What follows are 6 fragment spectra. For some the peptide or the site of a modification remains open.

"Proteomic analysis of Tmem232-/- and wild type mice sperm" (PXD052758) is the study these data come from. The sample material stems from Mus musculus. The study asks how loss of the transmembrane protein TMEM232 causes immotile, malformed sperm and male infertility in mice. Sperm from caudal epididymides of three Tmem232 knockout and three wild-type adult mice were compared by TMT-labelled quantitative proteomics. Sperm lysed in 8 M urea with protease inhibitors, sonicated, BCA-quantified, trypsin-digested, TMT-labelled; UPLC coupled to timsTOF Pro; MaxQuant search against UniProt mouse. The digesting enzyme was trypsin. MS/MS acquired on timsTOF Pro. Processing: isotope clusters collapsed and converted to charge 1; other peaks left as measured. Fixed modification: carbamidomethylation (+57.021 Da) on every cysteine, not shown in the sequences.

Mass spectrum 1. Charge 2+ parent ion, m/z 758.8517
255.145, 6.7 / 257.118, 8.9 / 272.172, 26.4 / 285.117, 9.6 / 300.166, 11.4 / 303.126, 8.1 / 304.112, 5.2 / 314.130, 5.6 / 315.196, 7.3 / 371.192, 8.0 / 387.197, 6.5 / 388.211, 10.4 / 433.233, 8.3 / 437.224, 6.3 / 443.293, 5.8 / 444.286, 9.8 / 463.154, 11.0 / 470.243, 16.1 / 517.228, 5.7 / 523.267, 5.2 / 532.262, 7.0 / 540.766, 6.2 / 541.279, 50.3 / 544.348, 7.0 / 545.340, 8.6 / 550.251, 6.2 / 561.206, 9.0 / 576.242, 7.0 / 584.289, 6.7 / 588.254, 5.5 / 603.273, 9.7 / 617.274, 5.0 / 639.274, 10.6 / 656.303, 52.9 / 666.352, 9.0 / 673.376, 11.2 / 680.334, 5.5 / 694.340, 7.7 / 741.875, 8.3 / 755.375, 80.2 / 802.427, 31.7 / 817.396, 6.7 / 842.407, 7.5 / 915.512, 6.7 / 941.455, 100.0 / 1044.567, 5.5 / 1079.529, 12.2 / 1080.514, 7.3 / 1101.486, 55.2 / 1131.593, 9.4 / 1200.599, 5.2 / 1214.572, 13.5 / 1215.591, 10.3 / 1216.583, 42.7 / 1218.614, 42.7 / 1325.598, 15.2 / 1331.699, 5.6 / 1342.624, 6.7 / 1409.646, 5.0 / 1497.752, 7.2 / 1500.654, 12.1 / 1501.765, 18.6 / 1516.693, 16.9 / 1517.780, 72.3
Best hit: SSQLCWVDAGTHR [confident, 99%]
Peak annotations:
255.145, 6.7 = ? / 257.118, 8.9 = ? / 272.172, 26.4 = ? / 285.117, 9.6 = b3-H2O / 300.166, 11.4 = ? / 303.126, 8.1 = b3 / 304.112, 5.2 = ? / 314.130, 5.6 = ? / 315.196, 7.3 = ? / 371.192, 8.0 = ? / 387.197, 6.5 = ? / 388.211, 10.4 = ? / 433.233, 8.3 = ? / 437.224, 6.3 = ? / 443.293, 5.8 = ? / 444.286, 9.8 = ? / 463.154, 11.0 = ? / 470.243, 16.1 = y4 / 517.228, 5.7 = ? / 523.267, 5.2 = y5-H2O / 532.262, 7.0 = ? / 540.766, 6.2 = ? / 541.279, 50.3 = y5 / 544.348, 7.0 = ? / 545.340, 8.6 = ? / 550.251, 6.2 = ? / 561.206, 9.0 = internal-CWVD / 576.242, 7.0 = b5 / 584.289, 6.7 = ? / 588.254, 5.5 = internal-QLCW / 603.273, 9.7 = ? / 617.274, 5.0 = ? / 639.274, 10.6 = y6-NH3 / 656.303, 52.9 = y6 / 666.352, 9.0 = ? / 673.376, 11.2 = ? / 680.334, 5.5 = ? / 694.340, 7.7 = ? / 741.875, 8.3 = ? / 755.375, 80.2 = y7 / 802.427, 31.7 = ? / 817.396, 6.7 = ? / 842.407, 7.5 = ? / 915.512, 6.7 = ? / 941.455, 100.0 = y8 / 1044.567, 5.5 = ? / 1079.529, 12.2 = ? / 1080.514, 7.3 = ? / 1101.486, 55.2 = y9 / 1131.593, 9.4 = ? / 1200.599, 5.2 = ? / 1214.572, 13.5 = y10 / 1215.591, 10.3 = ? / 1216.583, 42.7 = ? / 1218.614, 42.7 = ? / 1325.598, 15.2 = y11-NH3 / 1331.699, 5.6 = ? / 1342.624, 6.7 = y11 / 1409.646, 5.0 = ? / 1497.752, 7.2 = ? / 1500.654, 12.1 = ? / 1501.765, 18.6 = ? / 1516.693, 16.9 = prec / 1517.780, 72.3 = ?

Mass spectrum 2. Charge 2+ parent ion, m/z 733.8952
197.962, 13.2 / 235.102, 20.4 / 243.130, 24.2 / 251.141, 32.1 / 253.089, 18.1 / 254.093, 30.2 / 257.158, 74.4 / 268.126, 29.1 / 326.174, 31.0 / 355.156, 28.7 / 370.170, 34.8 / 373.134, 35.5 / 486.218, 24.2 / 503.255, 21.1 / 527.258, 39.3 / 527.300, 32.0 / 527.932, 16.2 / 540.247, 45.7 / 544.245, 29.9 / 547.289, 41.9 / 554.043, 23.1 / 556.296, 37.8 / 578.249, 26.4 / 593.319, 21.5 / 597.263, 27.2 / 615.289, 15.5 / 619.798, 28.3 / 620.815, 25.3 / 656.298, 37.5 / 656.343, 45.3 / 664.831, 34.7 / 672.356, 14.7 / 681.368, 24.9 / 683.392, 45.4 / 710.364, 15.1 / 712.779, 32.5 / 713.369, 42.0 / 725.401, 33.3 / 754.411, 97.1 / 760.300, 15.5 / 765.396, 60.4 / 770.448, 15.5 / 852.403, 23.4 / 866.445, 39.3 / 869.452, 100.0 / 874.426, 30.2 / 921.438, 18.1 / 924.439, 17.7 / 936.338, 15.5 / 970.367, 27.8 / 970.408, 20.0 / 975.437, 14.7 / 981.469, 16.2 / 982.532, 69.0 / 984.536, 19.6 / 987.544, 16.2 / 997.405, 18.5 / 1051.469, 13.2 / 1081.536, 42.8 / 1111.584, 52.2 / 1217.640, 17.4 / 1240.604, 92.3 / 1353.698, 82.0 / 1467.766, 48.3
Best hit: IIEELDVKPDGT(-h2o)R [possible, 50%]; else IIEELDVKPD(-h2o)GTR [unlikely, 35%]
Peak annotations for the leading candidate:
197.962, 13.2 = ? / 235.102, 20.4 = ? / 243.130, 24.2 = ? / 251.141, 32.1 = ? / 253.089, 18.1 = ? / 254.093, 30.2 = ? / 257.158, 74.4 = ? / 268.126, 29.1 = ? / 326.174, 31.0 = ? / 355.156, 28.7 = ? / 370.170, 34.8 = ? / 373.134, 35.5 = ? / 486.218, 24.2 = ? / 503.255, 21.1 = ? / 527.258, 39.3 = y5 / 527.300, 32.0 = ? / 527.932, 16.2 = ? / 540.247, 45.7 = ? / 544.245, 29.9 = ? / 547.289, 41.9 = y10-H2O 2+ / 554.043, 23.1 = ? / 556.296, 37.8 = y10 2+ / 578.249, 26.4 = ? / 593.319, 21.5 = ? / 597.263, 27.2 = ? / 615.289, 15.5 = ? / 619.798, 28.3 = ? / 620.815, 25.3 = y11 2+ / 656.298, 37.5 = ? / 656.343, 45.3 = ? / 664.831, 34.7 = ? / 672.356, 14.7 = ? / 681.368, 24.9 = ? / 683.392, 45.4 = ? / 710.364, 15.1 = ? / 712.779, 32.5 = ? / 713.369, 42.0 = b6 / 725.401, 33.3 = ? / 754.411, 97.1 = y7 / 760.300, 15.5 = ? / 765.396, 60.4 = ? / 770.448, 15.5 = ? / 852.403, 23.4 = ? / 866.445, 39.3 = ? / 869.452, 100.0 = y8 / 874.426, 30.2 = ? / 921.438, 18.1 = ? / 924.439, 17.7 = ? / 936.338, 15.5 = ? / 970.367, 27.8 = ? / 970.408, 20.0 = ? / 975.437, 14.7 = ? / 981.469, 16.2 = ? / 982.532, 69.0 = y9 / 984.536, 19.6 = ? / 987.544, 16.2 = ? / 997.405, 18.5 = ? / 1051.469, 13.2 = ? / 1081.536, 42.8 = ? / 1111.584, 52.2 = y10 / 1217.640, 17.4 = ? / 1240.604, 92.3 = y11 / 1353.698, 82.0 = y12 / 1467.766, 48.3 = ?

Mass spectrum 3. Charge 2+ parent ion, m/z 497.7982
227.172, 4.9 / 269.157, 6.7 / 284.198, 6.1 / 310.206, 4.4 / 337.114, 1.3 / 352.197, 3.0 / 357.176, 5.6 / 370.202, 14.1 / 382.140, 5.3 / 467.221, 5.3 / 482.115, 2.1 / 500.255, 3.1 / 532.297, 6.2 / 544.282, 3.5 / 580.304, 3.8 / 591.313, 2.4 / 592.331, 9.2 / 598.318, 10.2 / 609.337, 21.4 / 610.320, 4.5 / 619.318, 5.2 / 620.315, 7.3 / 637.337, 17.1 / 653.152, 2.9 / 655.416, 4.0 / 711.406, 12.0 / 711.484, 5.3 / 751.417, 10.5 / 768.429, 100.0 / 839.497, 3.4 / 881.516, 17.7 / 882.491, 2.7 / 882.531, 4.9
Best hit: ILGLLDTHL [confident, 99%]
Peak annotations:
227.172, 4.9 = b2 / 269.157, 6.7 = y2 / 284.198, 6.1 = b3 / 310.206, 4.4 = ? / 337.114, 1.3 = ? / 352.197, 3.0 = y3-H2O / 357.176, 5.6 = ? / 370.202, 14.1 = y3 / 382.140, 5.3 = ? / 467.221, 5.3 = y4-H2O / 482.115, 2.1 = ? / 500.255, 3.1 = ? / 532.297, 6.2 = ? / 544.282, 3.5 = ? / 580.304, 3.8 = y5-H2O / 591.313, 2.4 = ? / 592.331, 9.2 = ? / 598.318, 10.2 = y5 / 609.337, 21.4 = ? / 610.320, 4.5 = ? / 619.318, 5.2 = ? / 620.315, 7.3 = ? / 637.337, 17.1 = ? / 653.152, 2.9 = ? / 655.416, 4.0 = ? / 711.406, 12.0 = y6 / 711.484, 5.3 = ? / 751.417, 10.5 = ? / 768.429, 100.0 = y7 / 839.497, 3.4 = ? / 881.516, 17.7 = y8 / 882.491, 2.7 = ? / 882.531, 4.9 = ?

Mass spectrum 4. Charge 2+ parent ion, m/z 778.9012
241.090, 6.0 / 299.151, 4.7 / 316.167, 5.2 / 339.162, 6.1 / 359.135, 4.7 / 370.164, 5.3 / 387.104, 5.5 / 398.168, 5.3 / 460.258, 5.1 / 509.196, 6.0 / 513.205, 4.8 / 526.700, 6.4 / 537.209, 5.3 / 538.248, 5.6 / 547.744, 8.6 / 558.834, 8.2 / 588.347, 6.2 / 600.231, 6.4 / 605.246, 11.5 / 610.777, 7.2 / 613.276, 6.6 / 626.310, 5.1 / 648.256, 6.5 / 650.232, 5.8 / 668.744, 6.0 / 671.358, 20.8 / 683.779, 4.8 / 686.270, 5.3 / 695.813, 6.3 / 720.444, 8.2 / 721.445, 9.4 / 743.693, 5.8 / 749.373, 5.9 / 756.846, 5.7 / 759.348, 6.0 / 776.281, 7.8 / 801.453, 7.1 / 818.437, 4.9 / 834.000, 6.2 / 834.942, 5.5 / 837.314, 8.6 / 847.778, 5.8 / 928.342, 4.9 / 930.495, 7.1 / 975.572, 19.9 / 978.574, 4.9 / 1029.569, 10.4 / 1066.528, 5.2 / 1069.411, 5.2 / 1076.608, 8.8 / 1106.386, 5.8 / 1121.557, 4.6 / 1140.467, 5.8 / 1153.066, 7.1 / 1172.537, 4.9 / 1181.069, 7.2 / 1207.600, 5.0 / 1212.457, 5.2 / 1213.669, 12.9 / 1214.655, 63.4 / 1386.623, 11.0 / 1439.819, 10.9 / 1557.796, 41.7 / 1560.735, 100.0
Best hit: GSAGAPSVENVKN(deam)GIR [likely, 80%]
Peak annotations:
241.090, 6.0 = ? / 299.151, 4.7 = ? / 316.167, 5.2 = ? / 339.162, 6.1 = ? / 359.135, 4.7 = ? / 370.164, 5.3 = ? / 387.104, 5.5 = ? / 398.168, 5.3 = ? / 460.258, 5.1 = y4 / 509.196, 6.0 = ? / 513.205, 4.8 = ? / 526.700, 6.4 = ? / 537.209, 5.3 = ? / 538.248, 5.6 = ? / 547.744, 8.6 = ? / 558.834, 8.2 = ? / 588.347, 6.2 = y5 / 600.231, 6.4 = ? / 605.246, 11.5 = ? / 610.777, 7.2 = ? / 613.276, 6.6 = ? / 626.310, 5.1 = b14-H2O 2+ / 648.256, 6.5 = ? / 650.232, 5.8 = ? / 668.744, 6.0 = ? / 671.358, 20.8 = y13 2+ / 683.779, 4.8 = ? / 686.270, 5.3 = ? / 695.813, 6.3 = ? / 720.444, 8.2 = ? / 721.445, 9.4 = ? / 743.693, 5.8 = ? / 749.373, 5.9 = ? / 756.846, 5.7 = ? / 759.348, 6.0 = ? / 776.281, 7.8 = ? / 801.453, 7.1 = y7 / 818.437, 4.9 = ? / 834.000, 6.2 = ? / 834.942, 5.5 = ? / 837.314, 8.6 = ? / 847.778, 5.8 = ? / 928.342, 4.9 = ? / 930.495, 7.1 = y8 / 975.572, 19.9 = ? / 978.574, 4.9 = ? / 1029.569, 10.4 = y9 / 1066.528, 5.2 = ? / 1069.411, 5.2 = ? / 1076.608, 8.8 = ? / 1106.386, 5.8 = ? / 1121.557, 4.6 = ? / 1140.467, 5.8 = ? / 1153.066, 7.1 = ? / 1172.537, 4.9 = ? / 1181.069, 7.2 = ? / 1207.600, 5.0 = ? / 1212.457, 5.2 = ? / 1213.669, 12.9 = y11 / 1214.655, 63.4 = ? / 1386.623, 11.0 = ? / 1439.819, 10.9 = ? / 1557.796, 41.7 = ? / 1560.735, 100.0 = ?

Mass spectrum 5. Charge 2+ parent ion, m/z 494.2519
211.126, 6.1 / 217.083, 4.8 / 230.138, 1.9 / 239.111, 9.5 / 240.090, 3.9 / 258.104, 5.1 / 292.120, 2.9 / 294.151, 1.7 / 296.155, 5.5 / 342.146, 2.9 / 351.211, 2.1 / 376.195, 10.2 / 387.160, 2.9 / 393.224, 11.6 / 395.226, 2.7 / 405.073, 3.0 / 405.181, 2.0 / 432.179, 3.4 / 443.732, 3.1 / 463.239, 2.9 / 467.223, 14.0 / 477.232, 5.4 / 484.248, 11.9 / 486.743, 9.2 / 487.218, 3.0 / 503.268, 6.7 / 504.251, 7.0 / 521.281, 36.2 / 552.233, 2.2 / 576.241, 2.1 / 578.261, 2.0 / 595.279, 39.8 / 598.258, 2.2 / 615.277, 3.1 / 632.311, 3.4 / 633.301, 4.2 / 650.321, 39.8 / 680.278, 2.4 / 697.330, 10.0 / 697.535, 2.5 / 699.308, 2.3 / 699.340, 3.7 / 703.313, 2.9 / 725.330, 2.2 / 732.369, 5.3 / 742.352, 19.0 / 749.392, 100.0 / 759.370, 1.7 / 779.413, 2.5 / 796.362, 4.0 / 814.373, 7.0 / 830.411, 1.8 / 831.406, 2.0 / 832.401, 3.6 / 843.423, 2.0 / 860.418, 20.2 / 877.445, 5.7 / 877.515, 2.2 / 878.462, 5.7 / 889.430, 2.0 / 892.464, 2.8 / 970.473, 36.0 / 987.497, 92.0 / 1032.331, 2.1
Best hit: no confident match

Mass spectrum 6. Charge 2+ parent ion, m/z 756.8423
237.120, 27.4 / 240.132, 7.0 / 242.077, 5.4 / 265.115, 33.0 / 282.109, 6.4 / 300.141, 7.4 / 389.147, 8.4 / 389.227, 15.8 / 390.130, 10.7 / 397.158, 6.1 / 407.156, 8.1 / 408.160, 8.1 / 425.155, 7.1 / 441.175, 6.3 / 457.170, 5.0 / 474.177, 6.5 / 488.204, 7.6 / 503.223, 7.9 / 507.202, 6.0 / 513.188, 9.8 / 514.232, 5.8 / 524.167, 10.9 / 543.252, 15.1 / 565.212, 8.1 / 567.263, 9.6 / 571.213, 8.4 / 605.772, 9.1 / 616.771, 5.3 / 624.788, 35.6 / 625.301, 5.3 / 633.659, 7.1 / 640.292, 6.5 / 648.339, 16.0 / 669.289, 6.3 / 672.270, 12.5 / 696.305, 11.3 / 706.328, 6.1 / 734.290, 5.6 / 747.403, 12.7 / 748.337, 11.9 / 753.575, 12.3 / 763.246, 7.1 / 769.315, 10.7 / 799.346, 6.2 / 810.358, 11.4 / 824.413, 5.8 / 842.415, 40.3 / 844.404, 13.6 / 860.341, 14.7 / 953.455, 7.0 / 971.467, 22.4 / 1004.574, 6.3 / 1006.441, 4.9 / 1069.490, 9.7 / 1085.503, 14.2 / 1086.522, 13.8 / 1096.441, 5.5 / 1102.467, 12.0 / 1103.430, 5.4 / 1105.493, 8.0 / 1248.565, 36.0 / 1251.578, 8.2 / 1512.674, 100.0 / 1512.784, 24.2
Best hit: TYYNEGHCVLEK [confident, 99%]
Peak annotations:
237.120, 27.4 = a2 / 240.132, 7.0 = ? / 242.077, 5.4 = ? / 265.115, 33.0 = b2 / 282.109, 6.4 = ? / 300.141, 7.4 = ? / 389.147, 8.4 = internal-YNE-H2O / 389.227, 15.8 = ? / 390.130, 10.7 = ? / 397.158, 6.1 = ? / 407.156, 8.1 = internal-YNE / 408.160, 8.1 = ? / 425.155, 7.1 = ? / 441.175, 6.3 = internal-YYN / 457.170, 5.0 = ? / 474.177, 6.5 = ? / 488.204, 7.6 = ? / 503.223, 7.9 = ? / 507.202, 6.0 = ? / 513.188, 9.8 = b8 2+ / 514.232, 5.8 = ? / 524.167, 10.9 = ? / 543.252, 15.1 = y9 2+ / 565.212, 8.1 = ? / 567.263, 9.6 = ? / 571.213, 8.4 = ? / 605.772, 9.1 = ? / 616.771, 5.3 = ? / 624.788, 35.6 = y10 2+ / 625.301, 5.3 = ? / 633.659, 7.1 = ? / 640.292, 6.5 = ? / 648.339, 16.0 = y5 / 669.289, 6.3 = ? / 672.270, 12.5 = ? / 696.305, 11.3 = ? / 706.328, 6.1 = y11 2+ / 734.290, 5.6 = ? / 747.403, 12.7 = ? / 748.337, 11.9 = prec-NH3 2+ / 753.575, 12.3 = ? / 763.246, 7.1 = ? / 769.315, 10.7 = ? / 799.346, 6.2 = ? / 810.358, 11.4 = ? / 824.413, 5.8 = y7-H2O / 842.415, 40.3 = y7 / 844.404, 13.6 = ? / 860.341, 14.7 = ? / 953.455, 7.0 = y8-H2O / 971.467, 22.4 = y8 / 1004.574, 6.3 = ? / 1006.441, 4.9 = ? / 1069.490, 9.7 = ? / 1085.503, 14.2 = y9 / 1086.522, 13.8 = ? / 1096.441, 5.5 = ? / 1102.467, 12.0 = ? / 1103.430, 5.4 = ? / 1105.493, 8.0 = ? / 1248.565, 36.0 = y10 / 1251.578, 8.2 = ? / 1512.674, 100.0 = prec / 1512.784, 24.2 = ?